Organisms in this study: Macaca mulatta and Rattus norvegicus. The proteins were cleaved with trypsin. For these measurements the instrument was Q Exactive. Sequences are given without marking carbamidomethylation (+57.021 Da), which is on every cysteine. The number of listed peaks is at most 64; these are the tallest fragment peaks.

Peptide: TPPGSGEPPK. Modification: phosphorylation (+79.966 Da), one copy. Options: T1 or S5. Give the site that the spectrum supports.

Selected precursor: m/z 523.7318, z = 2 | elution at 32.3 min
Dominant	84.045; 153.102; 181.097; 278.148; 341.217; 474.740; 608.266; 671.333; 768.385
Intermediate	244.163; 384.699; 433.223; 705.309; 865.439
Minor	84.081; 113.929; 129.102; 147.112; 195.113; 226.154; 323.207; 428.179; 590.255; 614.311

The site turns out to be T1: T(+79.97)PPGSGEPPK. Localization to T1 is in line with y9^2 at 433.223, y7 at 671.333 and y8 at 768.385; localization to S5 is not.

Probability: 99%
Peak identities:
  84.045 imm(E-18)
  84.081 imm(K-17)
  129.102 y1-18
  147.112 y1
  181.097 b2-98
  195.113 internal-PP
  226.154 y2-18
  244.163 y2
  278.148 b3-98
  323.207 y3-18
  341.217 y3
  384.699 y8^2
  428.179 internal-PGSGE
  433.223 y9^2
  474.740 precursor-98^2
  608.266 b7-98
  614.311 y6
  671.333 y7
  768.385 y8
  865.439 y9